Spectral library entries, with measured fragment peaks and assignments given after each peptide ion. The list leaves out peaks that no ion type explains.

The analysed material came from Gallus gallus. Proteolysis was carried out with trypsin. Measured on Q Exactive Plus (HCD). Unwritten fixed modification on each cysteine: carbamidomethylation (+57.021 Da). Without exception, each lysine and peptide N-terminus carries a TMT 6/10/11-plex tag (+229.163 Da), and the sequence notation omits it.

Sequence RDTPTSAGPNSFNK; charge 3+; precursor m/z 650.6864
• [120.080:13] imm F
• [212.102:36] int. PN
• [230.170:100] whole tag
• [251.152:24] b2 2+
• [376.275:62] y1
• [444.241:28] b6 2+
• [468.258:22] y6 2+
• [479.759:23] b7 2+
• [490.318:90] y2
• [499.265:12] b8-H2O 2+
• [501.295:19] b2
• [508.272:39] b8 2+
• [585.322:14] b3-NH3
• [602.338:11] b3
• [613.822:29] b10 2+
• [637.390:49] y3
• [644.679:14] precursor-H2O 3+
• [645.008:33] precursor-NH3 3+
• [657.337:13] b11 2+
• [724.412:37] y4
• [838.465:16] y5
• [887.484:19] b6
• [935.502:25] y6
• [992.538:14] y7
• [1015.527:40] b8
Certainty: confident